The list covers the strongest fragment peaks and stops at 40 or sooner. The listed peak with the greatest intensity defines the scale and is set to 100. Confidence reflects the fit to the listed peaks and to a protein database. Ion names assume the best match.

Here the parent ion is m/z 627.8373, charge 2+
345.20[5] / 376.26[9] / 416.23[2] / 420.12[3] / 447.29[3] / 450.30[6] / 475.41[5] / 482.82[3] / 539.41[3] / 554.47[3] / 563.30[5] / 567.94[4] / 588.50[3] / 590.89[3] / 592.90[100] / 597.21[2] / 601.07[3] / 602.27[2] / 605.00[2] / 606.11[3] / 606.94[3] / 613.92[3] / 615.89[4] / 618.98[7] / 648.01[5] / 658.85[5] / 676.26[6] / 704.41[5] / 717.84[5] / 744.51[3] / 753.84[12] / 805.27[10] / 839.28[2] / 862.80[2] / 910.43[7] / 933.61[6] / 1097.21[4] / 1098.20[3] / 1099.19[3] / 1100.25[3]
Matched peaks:
450.30,y3 +QFR
910.43,y7
345.20,b1 +(+229.16)-D
416.23,b2 +A
563.30,b3 +F
676.26,b4 +L
805.27,b5 +E
933.61,b6 +Q
Plausible peptides:
- (+229.16)-DAFLEQFR: 99%
Calculated monoisotopic mass: 1253.6607 Da; Precursor mass error: -0.5 ppm; Intensity explained: 17%; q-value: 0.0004; Organism: Homo sapiens; Neutral mass: 1253.660 Da; Stretches of unproven order: F7-R8

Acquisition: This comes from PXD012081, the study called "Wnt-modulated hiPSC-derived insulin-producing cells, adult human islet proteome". The sample material stems from Homo sapiens. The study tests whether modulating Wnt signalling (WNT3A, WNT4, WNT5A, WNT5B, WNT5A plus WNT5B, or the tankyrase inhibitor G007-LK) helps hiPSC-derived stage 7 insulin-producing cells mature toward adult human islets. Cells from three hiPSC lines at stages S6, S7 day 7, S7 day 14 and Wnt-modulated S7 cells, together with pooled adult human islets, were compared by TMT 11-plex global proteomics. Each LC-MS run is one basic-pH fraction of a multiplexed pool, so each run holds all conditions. Sample conditions: run type: fraction series; material: hiPSC-derived pancreatic endocrine cells and adult pancreatic islets (mixed in TMT pool); extract: basic pH reversed-phase peptide fraction. Proteins were subjected to digestion with trypsin. Instrument: Orbitrap Fusion (fragmentation by CID). Low-resolution MS/MS; allow 0.5 m/z on fragment masses.